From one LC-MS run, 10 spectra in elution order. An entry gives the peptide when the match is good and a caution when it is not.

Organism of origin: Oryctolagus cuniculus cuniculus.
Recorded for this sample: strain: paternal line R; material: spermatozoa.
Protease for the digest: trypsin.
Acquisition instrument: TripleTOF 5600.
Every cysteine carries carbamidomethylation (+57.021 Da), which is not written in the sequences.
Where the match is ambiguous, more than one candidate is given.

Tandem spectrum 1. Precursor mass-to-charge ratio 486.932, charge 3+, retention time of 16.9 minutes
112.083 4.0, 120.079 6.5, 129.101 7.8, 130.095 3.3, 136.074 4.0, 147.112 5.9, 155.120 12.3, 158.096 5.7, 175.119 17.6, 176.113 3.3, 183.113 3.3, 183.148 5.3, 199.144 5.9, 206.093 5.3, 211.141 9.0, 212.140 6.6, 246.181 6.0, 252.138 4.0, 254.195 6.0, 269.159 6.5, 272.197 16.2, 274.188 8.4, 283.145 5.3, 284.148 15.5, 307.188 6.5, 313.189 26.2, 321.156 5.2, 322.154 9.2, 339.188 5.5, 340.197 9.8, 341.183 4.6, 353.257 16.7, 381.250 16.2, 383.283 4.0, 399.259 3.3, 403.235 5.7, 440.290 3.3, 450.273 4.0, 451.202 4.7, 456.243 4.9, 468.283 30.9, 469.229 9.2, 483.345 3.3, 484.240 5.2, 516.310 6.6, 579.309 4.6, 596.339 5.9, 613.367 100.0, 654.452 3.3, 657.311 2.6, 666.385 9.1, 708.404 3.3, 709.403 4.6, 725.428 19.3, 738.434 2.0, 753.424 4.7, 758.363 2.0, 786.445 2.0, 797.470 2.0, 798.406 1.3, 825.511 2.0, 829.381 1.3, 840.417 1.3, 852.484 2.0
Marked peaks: no ion series assigned
What it could be: unassigned

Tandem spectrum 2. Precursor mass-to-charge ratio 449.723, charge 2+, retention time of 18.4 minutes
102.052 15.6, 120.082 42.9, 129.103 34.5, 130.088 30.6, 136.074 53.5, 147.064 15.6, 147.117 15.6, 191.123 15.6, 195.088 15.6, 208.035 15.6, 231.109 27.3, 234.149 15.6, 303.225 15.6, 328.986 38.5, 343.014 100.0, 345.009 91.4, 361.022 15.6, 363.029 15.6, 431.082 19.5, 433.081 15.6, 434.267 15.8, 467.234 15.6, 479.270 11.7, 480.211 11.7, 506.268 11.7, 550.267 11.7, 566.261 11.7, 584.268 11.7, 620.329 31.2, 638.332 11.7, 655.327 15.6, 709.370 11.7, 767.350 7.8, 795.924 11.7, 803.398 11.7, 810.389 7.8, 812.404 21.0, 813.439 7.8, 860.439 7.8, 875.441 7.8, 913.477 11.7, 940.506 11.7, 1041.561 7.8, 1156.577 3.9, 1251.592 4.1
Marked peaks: no ion series assigned
What it could be: no peptide assigned

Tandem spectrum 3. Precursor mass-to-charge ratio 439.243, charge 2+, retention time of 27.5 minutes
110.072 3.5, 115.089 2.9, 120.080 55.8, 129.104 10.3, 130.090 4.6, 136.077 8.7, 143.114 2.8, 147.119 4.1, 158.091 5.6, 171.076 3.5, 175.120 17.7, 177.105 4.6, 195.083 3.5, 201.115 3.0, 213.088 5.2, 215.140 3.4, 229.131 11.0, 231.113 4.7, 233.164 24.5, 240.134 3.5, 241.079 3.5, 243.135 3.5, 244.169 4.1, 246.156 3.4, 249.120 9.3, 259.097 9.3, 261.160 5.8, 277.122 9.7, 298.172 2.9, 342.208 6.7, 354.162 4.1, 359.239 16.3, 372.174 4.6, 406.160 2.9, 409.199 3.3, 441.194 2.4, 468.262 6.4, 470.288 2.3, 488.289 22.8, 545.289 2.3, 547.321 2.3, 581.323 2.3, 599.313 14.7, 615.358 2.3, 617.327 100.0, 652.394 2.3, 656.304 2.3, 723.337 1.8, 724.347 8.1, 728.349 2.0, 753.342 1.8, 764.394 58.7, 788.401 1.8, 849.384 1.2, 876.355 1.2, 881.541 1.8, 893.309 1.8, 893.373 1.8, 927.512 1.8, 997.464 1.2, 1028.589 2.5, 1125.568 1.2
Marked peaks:
y1: 175.120
y2: 246.156
y3: 359.239
y4: 488.289
y5: 617.327
y6: 764.394
b2: 261.160
y1-NH3: 158.091
y2-NH3: 229.131
y3-NH3: 342.208
y5-H2O: 599.313
a2: 233.164
int EL-CO: 215.140
int EL: 243.135
int EEL: 372.174
int FEE: 406.160
imm(F): 120.080
What it could be:
1. LFEELAR	98%
Chemical formula: C40H64N10O12

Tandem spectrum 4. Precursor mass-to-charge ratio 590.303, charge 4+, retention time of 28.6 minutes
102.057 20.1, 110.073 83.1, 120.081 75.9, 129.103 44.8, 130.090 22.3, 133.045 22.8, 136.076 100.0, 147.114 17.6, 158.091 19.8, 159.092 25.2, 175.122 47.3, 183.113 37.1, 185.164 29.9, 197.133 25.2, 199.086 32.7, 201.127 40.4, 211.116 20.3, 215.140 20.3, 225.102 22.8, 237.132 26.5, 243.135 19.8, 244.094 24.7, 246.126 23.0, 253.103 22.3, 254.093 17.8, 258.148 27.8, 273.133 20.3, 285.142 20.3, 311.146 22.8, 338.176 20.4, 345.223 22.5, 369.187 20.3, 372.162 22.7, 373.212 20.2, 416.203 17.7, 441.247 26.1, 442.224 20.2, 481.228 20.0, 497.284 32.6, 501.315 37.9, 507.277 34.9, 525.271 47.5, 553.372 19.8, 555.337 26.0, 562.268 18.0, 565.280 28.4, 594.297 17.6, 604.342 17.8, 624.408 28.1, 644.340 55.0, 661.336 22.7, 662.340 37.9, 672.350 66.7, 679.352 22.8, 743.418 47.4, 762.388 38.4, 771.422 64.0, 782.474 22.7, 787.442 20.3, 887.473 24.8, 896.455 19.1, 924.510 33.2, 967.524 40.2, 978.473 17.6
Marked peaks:
y1: 175.122
y6: 787.442
y7: 924.510
b5: 525.271
b6: 672.350
b7: 771.422
y1-NH3: 158.091
b2-NH3: 237.132
b4-NH3²⁺: 211.116
b5-H2O: 507.277
a5: 497.284
a7: 743.418
imm(H): 110.073
imm(F): 120.081
imm(Y): 136.076
What it could be:
1. RPPSSFVLFCQDHYAHLKR	60%
2. anything else	40%

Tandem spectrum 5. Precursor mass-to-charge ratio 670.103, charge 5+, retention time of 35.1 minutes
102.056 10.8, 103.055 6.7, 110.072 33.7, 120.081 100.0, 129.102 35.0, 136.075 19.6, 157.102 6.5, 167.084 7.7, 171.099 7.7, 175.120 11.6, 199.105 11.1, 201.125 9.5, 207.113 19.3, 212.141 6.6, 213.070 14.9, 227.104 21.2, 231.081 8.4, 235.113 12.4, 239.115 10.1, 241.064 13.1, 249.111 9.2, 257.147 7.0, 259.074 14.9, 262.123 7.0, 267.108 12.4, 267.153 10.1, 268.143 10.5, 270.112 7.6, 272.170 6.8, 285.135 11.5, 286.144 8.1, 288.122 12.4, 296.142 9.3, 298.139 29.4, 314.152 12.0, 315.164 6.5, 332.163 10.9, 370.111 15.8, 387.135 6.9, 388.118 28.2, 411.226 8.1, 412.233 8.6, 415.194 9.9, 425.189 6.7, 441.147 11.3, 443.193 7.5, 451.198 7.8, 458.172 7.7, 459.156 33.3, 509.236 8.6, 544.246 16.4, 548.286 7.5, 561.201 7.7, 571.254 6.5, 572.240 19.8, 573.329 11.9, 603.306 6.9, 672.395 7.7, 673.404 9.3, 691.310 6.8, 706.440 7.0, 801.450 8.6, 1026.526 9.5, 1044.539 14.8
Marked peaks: no ion series assigned
What it could be: not identified

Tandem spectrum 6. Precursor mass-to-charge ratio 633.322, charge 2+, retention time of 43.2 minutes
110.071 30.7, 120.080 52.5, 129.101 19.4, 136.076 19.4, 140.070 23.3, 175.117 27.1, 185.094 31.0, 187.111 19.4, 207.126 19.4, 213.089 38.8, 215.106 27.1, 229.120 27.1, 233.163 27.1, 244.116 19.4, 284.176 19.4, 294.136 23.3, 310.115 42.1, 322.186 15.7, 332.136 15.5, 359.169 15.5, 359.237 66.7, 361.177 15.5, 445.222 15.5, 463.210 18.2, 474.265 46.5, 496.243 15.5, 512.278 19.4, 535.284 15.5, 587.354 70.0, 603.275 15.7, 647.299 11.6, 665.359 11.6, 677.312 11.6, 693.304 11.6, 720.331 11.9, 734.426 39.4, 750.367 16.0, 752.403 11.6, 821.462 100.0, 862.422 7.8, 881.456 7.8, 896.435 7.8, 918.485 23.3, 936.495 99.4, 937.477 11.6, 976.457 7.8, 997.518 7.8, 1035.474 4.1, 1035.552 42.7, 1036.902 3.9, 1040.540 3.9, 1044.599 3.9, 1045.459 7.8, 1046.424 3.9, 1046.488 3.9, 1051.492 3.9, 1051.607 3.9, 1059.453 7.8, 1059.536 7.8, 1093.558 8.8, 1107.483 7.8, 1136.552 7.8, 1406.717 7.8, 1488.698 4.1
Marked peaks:
y1: 175.117
y2: 322.186
y7: 936.495
y8: 1035.552
b5: 603.275
b2-H2O: 213.089
imm(F): 120.080
What it could be:
1. ETVWSLPMFR	35%
2. anything else	65%

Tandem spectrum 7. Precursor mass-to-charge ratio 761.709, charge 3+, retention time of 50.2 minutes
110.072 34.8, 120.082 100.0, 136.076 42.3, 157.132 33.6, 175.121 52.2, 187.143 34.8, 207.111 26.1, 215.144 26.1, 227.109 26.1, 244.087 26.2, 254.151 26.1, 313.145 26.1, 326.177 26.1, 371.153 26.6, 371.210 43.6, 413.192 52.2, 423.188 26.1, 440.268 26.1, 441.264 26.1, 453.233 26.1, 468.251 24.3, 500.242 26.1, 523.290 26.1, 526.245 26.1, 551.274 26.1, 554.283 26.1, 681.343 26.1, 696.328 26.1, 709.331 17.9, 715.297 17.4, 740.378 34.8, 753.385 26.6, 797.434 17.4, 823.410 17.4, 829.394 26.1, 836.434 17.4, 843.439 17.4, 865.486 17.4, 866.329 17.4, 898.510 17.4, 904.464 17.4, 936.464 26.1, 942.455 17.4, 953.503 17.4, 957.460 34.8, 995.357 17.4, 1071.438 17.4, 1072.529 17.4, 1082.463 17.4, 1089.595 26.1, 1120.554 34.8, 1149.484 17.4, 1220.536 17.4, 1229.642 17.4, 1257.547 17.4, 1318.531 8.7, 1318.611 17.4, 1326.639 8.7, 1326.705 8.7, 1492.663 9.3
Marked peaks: no ion series assigned
What it could be: not identified

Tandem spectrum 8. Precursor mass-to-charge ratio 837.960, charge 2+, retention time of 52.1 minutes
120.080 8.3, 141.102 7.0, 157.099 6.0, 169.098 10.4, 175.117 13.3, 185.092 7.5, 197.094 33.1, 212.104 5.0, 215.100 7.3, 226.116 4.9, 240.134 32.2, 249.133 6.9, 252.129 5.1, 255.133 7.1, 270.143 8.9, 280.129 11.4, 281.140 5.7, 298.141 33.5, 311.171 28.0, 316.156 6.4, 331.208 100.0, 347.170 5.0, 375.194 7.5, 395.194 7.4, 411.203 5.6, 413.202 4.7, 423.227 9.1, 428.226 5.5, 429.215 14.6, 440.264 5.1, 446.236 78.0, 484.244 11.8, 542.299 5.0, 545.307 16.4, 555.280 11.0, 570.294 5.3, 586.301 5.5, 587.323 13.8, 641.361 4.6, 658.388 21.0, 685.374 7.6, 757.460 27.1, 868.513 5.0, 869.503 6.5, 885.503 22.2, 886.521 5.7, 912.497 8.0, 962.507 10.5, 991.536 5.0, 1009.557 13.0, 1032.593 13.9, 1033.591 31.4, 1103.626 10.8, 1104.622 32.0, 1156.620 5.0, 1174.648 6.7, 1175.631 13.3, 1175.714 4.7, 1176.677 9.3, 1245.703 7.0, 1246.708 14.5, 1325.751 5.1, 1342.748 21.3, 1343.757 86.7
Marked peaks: no ion series assigned
What it could be: no peptide assigned

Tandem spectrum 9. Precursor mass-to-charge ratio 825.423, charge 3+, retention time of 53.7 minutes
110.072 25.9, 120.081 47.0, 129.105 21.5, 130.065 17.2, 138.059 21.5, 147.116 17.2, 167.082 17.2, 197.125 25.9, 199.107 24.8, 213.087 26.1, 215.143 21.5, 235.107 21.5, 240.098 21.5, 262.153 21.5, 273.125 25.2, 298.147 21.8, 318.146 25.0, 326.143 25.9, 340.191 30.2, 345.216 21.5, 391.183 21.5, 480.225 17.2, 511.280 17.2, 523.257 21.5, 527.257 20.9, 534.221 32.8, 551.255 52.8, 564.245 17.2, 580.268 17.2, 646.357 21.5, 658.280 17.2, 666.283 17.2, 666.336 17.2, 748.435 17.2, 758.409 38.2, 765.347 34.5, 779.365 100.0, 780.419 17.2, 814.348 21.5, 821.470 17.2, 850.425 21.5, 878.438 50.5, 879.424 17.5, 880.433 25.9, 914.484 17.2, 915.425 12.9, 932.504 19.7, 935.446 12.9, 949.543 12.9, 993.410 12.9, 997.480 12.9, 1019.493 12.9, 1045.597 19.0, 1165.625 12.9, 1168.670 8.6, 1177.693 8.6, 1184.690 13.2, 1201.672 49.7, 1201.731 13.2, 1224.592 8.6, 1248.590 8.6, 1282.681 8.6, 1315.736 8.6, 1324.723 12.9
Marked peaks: no ion series assigned
What it could be: unknown

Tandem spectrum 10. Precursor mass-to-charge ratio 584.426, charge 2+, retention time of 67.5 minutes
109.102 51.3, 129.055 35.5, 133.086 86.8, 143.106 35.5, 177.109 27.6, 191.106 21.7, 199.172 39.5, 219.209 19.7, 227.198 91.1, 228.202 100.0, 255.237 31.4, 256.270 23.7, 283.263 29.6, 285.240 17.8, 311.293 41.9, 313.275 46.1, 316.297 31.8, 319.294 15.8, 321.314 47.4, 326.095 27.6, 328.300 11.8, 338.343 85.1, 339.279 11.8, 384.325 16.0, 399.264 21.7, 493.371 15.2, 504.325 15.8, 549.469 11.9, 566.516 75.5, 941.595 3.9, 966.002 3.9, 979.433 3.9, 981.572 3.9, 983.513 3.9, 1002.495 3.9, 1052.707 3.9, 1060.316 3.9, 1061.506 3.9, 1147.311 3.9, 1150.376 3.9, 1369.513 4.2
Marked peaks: no ion series assigned
What it could be: no peptide assigned